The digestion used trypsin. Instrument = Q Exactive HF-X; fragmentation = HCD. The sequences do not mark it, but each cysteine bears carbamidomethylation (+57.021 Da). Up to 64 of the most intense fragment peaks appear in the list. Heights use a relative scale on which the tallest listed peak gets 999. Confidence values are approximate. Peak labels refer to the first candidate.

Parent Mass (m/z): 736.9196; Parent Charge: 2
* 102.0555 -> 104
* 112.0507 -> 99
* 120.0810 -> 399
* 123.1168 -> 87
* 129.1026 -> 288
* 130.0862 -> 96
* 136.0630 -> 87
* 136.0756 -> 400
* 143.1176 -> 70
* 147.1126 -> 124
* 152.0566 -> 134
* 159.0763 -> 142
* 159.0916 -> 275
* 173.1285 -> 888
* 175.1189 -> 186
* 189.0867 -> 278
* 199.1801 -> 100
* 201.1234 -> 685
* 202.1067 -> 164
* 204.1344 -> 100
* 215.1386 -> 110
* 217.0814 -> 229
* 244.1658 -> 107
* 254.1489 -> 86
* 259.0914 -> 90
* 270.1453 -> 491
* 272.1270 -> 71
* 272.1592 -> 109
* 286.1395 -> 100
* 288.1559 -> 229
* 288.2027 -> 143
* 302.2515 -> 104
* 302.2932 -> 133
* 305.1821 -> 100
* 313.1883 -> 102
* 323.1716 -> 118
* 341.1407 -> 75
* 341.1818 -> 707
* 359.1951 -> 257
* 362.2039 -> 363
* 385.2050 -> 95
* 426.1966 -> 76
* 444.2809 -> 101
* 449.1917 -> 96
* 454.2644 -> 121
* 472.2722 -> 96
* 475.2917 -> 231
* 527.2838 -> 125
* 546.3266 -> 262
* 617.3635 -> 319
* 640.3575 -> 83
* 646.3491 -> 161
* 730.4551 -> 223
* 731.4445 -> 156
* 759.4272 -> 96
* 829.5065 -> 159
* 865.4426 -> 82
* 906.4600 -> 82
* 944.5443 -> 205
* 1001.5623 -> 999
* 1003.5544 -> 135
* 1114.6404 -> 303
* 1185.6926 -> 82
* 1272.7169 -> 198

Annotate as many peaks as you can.
129.1026: y1-18
130.0862: y1-17
147.1126: y1
159.0763: SA internal
173.1285: a2
201.1234: b2
204.1344: y2
254.1489: LSA-18 internal
270.1453: b3-18
272.1270: GDV internal
272.1592: LSA internal
286.1395: LGD internal
288.1559: b3
305.1821: y3
313.1883: AALG internal
341.1818: b4-18
359.1951: b4
362.2039: y4
444.2809: a5
454.2644: b5-18
472.2722: b5
475.2917: y5
546.3266: y6
617.3635: y7
730.4551: y8
829.5065: y9
944.5443: y10
1001.5623: y11
1114.6404: y12
1185.6926: y13
1272.7169: y14

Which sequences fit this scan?
SLSALGDVIAALGTGK
Assignment confidence: 0.99